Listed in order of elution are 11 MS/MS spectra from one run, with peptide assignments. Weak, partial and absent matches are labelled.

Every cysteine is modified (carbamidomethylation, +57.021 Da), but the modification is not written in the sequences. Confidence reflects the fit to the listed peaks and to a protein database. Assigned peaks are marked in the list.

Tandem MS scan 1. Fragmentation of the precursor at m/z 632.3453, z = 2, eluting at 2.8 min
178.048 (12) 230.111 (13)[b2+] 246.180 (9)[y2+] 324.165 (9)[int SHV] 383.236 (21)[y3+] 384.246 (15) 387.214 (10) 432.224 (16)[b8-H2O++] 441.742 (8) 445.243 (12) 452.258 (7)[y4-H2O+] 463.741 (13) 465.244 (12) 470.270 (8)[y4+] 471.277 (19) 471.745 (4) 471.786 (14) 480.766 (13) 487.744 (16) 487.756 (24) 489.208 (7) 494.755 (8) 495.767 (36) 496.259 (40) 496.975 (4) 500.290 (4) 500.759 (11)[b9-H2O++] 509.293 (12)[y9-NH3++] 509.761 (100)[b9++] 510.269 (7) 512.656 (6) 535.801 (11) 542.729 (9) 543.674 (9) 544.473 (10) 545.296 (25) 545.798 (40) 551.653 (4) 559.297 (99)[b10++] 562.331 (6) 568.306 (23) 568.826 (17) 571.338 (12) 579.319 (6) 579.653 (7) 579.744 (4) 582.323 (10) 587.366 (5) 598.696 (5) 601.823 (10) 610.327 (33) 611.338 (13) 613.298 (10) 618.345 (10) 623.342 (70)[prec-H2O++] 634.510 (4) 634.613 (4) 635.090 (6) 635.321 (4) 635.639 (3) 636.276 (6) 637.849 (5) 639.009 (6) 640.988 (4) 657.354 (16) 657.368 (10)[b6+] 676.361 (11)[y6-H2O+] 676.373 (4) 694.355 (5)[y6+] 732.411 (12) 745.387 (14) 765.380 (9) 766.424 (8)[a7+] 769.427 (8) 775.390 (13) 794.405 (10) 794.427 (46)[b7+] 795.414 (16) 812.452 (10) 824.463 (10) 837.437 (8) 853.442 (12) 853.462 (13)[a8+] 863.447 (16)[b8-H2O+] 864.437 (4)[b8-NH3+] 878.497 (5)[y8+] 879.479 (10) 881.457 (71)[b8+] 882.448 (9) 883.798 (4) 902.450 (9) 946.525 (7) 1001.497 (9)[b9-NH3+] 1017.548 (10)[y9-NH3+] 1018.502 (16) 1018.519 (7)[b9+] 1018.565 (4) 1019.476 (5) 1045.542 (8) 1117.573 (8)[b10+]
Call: TQRIASHSHVK, confident, 99%
Bonds covered: 8 of 10
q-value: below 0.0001
Order taken from the database: T1-Q2, I4-A5

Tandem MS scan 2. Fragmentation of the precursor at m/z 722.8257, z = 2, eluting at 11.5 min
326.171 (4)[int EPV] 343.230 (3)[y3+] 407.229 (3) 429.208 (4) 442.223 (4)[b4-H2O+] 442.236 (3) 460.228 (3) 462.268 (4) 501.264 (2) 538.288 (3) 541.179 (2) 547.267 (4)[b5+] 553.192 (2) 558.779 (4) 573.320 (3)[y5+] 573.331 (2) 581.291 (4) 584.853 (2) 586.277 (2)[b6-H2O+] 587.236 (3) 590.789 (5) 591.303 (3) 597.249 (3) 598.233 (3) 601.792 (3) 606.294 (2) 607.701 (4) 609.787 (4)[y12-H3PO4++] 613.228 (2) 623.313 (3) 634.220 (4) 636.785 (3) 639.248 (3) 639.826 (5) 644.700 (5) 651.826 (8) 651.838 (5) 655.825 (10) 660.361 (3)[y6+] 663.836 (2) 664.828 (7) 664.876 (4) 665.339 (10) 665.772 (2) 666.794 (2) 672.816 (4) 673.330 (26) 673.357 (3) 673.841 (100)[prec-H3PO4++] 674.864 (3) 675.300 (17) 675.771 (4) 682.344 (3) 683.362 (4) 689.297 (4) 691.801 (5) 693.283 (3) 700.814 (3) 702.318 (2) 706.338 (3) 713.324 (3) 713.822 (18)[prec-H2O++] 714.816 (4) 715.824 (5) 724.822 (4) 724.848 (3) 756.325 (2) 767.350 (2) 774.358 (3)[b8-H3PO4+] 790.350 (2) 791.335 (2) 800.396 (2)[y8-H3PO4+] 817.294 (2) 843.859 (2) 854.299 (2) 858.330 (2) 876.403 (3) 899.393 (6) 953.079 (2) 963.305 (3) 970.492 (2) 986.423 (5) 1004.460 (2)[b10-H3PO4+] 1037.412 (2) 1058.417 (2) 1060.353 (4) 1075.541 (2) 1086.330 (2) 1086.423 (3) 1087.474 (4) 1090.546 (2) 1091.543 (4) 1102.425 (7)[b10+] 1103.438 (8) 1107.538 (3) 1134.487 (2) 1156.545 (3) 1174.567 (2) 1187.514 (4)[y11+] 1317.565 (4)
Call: KETTSGT(ph)STEPVK, tentative, 45%; or KETTSGTS(ph)TEPVK, doubtful, 35%; or KETTS(ph)GTSTEPVK, doubtful, 15%

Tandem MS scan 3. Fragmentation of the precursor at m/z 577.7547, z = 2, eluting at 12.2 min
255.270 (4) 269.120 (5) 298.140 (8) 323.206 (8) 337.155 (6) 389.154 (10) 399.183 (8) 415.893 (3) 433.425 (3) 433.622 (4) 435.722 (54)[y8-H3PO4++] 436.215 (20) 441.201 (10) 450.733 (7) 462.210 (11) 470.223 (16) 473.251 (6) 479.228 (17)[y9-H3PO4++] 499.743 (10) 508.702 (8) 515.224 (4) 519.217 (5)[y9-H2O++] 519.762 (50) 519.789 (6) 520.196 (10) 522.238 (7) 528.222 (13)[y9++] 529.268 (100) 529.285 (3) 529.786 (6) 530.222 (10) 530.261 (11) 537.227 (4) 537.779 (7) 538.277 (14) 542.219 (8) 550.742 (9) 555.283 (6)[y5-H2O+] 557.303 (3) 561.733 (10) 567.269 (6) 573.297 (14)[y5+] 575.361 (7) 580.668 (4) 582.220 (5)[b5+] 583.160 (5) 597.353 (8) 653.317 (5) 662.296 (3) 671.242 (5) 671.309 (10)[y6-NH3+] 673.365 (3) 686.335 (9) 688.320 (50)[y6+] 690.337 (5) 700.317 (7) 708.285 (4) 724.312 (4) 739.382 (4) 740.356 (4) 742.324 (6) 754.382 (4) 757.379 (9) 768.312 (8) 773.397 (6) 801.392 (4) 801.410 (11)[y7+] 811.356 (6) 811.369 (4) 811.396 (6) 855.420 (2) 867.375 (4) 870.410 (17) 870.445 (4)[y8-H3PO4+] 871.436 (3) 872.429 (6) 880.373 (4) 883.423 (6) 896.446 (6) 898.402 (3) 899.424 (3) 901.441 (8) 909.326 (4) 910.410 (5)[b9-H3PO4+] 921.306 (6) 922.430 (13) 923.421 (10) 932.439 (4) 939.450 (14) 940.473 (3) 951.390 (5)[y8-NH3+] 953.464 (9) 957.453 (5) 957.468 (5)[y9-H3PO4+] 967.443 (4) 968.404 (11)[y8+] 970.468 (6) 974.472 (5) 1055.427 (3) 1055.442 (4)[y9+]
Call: VSS(ph)LDTSTHK, fairly confident, 95%
Bonds covered: 5 of 9
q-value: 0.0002
Order taken from the database: T6-K10

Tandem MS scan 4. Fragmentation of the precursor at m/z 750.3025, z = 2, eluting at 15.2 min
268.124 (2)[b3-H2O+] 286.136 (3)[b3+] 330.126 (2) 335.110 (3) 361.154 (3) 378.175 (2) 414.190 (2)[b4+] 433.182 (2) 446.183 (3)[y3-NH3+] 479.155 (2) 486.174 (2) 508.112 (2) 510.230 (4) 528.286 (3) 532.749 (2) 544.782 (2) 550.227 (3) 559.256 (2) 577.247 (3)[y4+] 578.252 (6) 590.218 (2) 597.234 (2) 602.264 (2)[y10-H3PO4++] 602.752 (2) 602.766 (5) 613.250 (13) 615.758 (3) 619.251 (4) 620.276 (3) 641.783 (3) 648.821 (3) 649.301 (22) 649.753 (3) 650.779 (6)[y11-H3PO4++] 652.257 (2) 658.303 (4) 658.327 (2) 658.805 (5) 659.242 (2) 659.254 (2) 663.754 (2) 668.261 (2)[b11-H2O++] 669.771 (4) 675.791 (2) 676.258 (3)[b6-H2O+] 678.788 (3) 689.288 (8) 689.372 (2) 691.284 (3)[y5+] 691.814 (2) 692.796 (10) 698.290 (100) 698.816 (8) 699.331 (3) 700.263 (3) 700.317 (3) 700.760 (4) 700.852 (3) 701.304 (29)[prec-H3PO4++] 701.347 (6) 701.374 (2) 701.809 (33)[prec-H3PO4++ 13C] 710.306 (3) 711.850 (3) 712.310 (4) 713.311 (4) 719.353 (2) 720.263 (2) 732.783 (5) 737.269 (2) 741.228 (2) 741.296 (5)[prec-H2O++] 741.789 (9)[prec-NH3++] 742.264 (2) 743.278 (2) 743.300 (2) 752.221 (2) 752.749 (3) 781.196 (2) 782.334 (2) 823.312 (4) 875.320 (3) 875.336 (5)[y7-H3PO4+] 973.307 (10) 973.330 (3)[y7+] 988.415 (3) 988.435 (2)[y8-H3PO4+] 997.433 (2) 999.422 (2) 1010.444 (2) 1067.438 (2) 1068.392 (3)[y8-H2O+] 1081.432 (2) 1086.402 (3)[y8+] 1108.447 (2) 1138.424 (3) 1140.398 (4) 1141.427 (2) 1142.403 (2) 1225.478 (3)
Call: TPSQLS(ph)DNNCRQ, confident, 99%
Bonds covered: 5 of 11
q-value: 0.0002
Order taken from the database: T1-S3, S6-D7, N9-Q12

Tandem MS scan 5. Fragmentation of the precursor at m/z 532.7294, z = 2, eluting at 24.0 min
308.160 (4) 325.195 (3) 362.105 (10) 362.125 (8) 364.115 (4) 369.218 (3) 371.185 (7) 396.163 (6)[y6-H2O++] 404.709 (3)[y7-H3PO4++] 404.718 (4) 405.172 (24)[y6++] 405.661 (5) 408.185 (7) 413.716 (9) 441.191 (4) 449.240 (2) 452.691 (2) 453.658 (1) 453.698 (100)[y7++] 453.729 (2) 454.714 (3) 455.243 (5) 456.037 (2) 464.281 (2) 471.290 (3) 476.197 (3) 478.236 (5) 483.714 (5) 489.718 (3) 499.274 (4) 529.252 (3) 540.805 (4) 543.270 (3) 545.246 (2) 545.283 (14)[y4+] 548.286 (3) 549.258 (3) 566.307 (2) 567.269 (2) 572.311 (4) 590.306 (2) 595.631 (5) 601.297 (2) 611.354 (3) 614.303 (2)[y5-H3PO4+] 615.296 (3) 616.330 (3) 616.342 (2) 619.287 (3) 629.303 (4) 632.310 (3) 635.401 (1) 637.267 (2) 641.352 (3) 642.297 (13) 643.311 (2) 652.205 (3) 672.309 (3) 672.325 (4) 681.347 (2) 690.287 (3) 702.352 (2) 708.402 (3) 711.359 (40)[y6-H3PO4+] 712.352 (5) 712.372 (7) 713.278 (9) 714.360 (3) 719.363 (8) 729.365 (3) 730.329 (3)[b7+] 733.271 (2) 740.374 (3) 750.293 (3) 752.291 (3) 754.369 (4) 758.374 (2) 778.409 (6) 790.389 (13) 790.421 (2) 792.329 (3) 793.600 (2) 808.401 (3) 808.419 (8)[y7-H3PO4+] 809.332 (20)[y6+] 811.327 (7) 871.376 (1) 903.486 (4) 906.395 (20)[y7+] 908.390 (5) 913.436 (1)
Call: SAPPS(ph)PLCR, confident, 98%
Bonds covered: 4 of 8
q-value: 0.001
Order taken from the database: S1-A2, P4-S5, P6-L7, C8-R9

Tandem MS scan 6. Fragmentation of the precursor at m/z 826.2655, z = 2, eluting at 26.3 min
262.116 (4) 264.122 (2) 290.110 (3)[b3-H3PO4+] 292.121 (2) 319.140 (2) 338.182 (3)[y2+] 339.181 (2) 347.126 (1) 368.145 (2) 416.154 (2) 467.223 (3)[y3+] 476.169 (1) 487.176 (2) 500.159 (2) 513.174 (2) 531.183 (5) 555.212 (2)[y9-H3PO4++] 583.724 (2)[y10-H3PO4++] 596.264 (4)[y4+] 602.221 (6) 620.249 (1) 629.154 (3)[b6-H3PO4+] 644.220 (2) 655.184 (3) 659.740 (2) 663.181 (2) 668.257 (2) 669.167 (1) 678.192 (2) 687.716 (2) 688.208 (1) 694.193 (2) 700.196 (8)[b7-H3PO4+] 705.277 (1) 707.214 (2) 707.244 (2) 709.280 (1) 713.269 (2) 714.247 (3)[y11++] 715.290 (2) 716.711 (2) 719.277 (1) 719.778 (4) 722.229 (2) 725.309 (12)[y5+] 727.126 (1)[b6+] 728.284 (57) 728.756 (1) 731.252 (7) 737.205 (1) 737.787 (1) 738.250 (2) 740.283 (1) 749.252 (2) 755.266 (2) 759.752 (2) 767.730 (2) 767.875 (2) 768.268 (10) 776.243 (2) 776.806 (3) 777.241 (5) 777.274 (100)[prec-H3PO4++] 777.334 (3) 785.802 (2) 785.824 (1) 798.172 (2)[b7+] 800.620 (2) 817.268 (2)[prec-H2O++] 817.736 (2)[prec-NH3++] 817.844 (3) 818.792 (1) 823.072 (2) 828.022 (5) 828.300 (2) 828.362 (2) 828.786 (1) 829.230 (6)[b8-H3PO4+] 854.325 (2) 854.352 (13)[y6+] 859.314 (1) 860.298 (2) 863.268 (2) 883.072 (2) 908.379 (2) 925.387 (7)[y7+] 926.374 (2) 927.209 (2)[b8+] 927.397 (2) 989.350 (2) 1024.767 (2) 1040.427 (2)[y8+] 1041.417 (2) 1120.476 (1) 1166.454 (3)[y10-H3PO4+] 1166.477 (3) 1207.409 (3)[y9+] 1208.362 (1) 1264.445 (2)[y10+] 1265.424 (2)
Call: GS(ph)YGS(ph)DAEEEEYR, fairly confident, 95%
Bonds covered: 10 of 12
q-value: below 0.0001
Order taken from the database: G1-S2, Y12-R13

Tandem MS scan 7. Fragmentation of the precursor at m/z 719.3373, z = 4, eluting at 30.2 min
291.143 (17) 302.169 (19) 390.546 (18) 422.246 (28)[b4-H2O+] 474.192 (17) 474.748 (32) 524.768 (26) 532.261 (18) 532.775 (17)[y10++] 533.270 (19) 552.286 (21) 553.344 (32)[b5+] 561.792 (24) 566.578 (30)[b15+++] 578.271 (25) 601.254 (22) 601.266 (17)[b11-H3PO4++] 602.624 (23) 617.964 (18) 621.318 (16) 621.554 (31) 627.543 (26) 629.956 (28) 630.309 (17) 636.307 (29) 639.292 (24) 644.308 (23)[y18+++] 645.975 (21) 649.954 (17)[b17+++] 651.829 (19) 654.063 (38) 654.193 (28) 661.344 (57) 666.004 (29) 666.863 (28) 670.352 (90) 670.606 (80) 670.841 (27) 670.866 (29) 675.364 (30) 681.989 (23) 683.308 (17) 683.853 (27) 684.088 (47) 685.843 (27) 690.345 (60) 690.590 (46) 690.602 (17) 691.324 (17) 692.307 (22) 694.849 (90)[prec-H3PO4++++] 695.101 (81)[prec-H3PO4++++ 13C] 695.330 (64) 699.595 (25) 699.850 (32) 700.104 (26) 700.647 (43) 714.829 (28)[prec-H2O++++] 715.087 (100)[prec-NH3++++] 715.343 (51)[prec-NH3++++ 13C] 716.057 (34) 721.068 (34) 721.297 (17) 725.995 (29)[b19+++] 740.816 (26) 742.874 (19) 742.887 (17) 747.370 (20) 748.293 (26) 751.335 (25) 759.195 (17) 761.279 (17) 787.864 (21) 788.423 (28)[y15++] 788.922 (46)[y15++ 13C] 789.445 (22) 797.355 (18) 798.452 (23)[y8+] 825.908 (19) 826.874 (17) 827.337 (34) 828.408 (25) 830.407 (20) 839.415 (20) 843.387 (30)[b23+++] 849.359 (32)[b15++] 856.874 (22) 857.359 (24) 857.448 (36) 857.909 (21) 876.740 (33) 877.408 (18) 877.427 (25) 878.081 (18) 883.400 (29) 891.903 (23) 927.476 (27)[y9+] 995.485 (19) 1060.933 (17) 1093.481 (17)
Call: SVRPIHS(ph)STSS(ph)PTISIHEVGHTGVTK, doubtful, 20%; or SVRPIHSS(ph)TSS(ph)PTISIHEVGHTGVTK, doubtful, 10%; or SVRPIHS(ph)S(ph)TSSPTISIHEVGHTGVTK, doubtful, 10%; or SVRPIHSSTS(ph)S(ph)PTISIHEVGHTGVTK, doubtful, 5%

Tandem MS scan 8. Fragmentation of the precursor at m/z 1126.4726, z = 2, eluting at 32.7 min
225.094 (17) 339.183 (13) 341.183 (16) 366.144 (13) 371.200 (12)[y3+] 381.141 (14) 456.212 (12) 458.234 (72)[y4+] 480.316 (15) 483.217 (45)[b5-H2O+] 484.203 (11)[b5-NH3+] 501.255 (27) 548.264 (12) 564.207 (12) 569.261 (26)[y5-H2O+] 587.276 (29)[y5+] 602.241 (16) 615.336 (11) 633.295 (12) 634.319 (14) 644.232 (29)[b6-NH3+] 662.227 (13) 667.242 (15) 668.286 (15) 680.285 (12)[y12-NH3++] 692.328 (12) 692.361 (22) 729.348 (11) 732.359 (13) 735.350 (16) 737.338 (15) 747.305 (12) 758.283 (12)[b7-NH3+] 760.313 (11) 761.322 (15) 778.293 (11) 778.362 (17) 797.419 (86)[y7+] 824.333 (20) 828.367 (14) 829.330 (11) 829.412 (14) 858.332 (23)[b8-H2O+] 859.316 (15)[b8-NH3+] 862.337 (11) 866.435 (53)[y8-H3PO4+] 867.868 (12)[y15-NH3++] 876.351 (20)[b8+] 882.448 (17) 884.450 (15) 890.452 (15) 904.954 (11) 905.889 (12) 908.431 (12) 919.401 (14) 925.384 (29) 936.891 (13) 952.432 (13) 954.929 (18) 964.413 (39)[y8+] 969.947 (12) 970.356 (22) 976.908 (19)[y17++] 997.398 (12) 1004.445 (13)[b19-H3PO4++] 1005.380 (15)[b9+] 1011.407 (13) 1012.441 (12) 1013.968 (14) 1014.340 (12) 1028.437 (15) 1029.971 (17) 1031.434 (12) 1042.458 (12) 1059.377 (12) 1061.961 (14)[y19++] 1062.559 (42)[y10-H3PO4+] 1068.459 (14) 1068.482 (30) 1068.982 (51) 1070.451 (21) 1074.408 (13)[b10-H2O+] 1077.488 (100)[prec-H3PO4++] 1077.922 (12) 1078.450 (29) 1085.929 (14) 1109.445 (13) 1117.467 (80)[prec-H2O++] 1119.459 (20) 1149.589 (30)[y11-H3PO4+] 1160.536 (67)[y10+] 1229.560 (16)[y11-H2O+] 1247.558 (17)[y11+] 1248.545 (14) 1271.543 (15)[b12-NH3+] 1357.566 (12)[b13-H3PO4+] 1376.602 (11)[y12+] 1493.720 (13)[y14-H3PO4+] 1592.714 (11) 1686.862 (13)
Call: EGLSNCNTESPVS(ph)PLESHSK, confident, 99%
Bonds covered: 10 of 19
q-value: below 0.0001
Order taken from the database: G2-L3, S4-T8, P11-V12, P14-L15, H18-K20

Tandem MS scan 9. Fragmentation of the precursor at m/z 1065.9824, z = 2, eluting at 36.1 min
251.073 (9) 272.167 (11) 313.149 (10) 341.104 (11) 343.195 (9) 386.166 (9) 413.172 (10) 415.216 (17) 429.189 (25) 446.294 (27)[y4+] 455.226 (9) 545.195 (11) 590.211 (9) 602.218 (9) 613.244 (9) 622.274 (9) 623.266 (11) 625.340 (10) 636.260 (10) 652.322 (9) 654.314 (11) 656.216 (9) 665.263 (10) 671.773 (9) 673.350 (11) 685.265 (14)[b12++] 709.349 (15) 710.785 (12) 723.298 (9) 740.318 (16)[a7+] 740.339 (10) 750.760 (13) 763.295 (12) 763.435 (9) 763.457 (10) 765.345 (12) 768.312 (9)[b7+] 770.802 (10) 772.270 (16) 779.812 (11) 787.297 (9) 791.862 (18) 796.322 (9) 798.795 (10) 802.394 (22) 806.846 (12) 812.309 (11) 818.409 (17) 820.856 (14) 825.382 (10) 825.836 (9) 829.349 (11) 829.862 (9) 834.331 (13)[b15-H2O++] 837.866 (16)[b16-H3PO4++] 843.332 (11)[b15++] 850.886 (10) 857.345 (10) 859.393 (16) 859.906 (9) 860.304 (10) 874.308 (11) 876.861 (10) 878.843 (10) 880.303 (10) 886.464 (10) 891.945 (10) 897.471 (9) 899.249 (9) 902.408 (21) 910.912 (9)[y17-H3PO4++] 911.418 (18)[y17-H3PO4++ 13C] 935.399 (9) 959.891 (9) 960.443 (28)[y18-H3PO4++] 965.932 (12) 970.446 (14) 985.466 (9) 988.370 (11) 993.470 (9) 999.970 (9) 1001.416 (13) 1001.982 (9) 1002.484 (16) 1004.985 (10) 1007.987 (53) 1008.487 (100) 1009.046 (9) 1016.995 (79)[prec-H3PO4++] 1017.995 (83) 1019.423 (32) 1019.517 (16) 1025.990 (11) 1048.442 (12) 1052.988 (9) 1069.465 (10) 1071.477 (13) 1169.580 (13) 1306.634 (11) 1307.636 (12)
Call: IVSSS(ph)DVGHDEYSTQSLVK, tentative, 40%; or IVS(ph)SSDVGHDEYSTQSLVK, doubtful, 30%; or IVSS(ph)SDVGHDEYSTQSLVK, doubtful, 20%

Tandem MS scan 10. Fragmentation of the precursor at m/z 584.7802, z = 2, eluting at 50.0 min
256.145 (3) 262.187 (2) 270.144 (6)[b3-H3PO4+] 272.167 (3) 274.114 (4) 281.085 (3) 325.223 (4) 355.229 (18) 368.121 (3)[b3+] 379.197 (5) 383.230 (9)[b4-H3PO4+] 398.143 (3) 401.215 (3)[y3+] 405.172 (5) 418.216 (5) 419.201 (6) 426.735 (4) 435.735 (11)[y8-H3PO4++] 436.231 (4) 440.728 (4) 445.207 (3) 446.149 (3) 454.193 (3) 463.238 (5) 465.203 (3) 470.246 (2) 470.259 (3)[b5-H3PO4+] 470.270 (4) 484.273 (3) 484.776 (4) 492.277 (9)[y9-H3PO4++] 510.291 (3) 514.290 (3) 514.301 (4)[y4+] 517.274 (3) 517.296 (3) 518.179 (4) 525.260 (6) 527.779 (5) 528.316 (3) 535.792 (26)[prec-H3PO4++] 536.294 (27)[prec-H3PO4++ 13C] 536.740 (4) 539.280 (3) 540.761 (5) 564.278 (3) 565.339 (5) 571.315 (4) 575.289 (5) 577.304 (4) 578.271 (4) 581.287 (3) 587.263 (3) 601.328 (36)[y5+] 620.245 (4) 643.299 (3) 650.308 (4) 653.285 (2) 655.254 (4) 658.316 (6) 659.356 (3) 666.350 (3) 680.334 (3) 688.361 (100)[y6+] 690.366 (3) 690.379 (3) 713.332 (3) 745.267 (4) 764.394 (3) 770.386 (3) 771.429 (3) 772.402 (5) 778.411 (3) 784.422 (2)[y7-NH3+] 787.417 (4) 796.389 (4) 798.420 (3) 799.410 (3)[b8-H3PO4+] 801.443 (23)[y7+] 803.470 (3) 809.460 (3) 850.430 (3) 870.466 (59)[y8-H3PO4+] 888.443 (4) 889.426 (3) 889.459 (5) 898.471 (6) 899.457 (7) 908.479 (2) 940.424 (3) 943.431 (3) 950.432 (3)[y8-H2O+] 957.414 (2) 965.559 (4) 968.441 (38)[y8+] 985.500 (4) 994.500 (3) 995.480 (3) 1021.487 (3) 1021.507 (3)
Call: SIS(ph)LSSLEPR, confident, 99%
Bonds covered: 6 of 9
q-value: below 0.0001
Order taken from the database: S1-I2, E8-R10

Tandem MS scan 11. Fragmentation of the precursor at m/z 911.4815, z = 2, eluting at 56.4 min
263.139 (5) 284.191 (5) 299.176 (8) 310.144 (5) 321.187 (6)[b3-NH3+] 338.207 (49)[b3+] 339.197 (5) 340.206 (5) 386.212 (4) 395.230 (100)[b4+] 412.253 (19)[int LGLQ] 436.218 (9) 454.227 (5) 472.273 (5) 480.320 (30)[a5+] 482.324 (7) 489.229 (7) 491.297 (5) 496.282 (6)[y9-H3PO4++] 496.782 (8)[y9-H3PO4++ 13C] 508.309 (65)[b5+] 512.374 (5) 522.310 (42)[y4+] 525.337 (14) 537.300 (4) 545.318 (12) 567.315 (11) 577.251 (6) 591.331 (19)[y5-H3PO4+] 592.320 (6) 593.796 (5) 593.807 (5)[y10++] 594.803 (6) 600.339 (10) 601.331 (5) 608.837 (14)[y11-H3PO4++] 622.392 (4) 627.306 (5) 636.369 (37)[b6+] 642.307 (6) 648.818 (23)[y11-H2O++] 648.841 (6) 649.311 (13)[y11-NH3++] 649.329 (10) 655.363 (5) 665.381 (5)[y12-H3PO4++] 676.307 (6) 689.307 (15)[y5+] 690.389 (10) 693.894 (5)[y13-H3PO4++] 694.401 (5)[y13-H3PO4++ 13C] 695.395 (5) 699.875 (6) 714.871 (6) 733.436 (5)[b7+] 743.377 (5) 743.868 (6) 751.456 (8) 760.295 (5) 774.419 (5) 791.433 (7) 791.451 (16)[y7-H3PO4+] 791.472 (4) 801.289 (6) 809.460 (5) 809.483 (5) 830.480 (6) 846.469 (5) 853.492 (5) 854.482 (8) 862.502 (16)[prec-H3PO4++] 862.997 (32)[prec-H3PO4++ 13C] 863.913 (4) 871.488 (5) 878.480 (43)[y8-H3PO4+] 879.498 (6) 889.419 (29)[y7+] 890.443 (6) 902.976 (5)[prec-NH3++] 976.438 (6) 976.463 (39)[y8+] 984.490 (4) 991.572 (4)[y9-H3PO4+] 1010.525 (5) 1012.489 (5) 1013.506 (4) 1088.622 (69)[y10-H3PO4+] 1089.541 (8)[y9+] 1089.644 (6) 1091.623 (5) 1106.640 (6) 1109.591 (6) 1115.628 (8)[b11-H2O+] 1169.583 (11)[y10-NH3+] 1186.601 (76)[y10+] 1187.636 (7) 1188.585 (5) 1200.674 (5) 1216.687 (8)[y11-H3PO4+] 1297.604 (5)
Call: (pyro)-QLLGLQPISTVS(ph)PLHR, confident, 99%
Bonds covered: 9 of 15
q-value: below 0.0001
Order taken from the database: Q1-L3, T10-V11, P13-R16

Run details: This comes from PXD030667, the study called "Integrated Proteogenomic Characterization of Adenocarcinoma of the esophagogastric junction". The sample originates from Homo sapiens. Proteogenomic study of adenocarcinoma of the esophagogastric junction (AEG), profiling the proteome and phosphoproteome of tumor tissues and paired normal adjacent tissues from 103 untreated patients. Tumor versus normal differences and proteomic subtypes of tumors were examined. Proteins were subjected to digestion with trypsin. Acquired on autoflex.